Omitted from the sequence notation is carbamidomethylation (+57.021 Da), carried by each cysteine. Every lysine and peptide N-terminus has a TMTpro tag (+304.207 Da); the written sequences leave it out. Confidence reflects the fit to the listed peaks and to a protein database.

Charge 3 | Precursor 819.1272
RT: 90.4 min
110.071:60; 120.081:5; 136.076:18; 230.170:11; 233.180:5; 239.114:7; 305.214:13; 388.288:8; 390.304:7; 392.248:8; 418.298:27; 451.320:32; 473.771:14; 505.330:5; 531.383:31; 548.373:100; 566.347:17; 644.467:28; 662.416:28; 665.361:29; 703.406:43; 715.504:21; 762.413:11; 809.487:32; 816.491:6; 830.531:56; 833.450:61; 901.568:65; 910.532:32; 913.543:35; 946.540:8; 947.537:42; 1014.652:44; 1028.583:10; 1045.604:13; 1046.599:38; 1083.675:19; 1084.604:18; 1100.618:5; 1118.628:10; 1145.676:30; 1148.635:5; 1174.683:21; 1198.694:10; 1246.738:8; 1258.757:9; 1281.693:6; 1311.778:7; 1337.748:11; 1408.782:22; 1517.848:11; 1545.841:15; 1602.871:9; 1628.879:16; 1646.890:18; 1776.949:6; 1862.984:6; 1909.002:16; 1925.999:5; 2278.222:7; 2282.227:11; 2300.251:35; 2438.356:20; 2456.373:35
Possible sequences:
1. LILADALCYAHTFNPK (very strong, 99%)
Mods: only the fixed ones; Monoisotopic mass: 2454.3590 Da; Share of listed intensity explained: 54%; Backbone bonds with an ion: 15 of 15; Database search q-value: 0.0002; Order not fixed by the main ion series: none
Assigned peaks: 451.320 is y1, 548.373 is y2, 662.416 is y3, 809.487 is y4, 910.532 is y5, 1118.628 is y7, 1281.693 is y8, 418.298 is b1, 531.383 is b2, 644.467 is b3, 715.504 is b4, 830.531 is b5, 901.568 is b6, 1014.652 is b7, 1174.683 is b8, 1337.748 is b9, 1408.782 is b10, 1545.841 is b11, 1646.890 is b12, 1100.618 is y7-H2O, 1628.879 is b12-H2O, 390.304 is a1, 1517.848 is a11, 239.114 is HT internal, 110.071 is imm(H), 120.081 is imm(F), 136.076 is imm(Y), 305.214 is tag ion
Likely co-fragmented peptide: SLCPALVVILGNPIHDK [z=3] - 505.330 is b2, 566.347 is y2, 665.361 is b3, 703.406 is y3, 762.413 is b4, 816.491 is y4, 833.450 is b5, 913.543 is y5, 946.540 is b6, 1045.604 is b7, 1084.604 is y7

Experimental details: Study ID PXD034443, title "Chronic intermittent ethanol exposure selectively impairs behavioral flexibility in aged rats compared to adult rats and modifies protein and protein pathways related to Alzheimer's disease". Source species: Rattus norvegicus. Sample details: material: hippocampus; time: young adult (8 weeks old at start); tmt mix: ethanol gavage and water gavage rats; fraction: 21. Digestion: trypsin. The mass spectrometer was Q Exactive HF.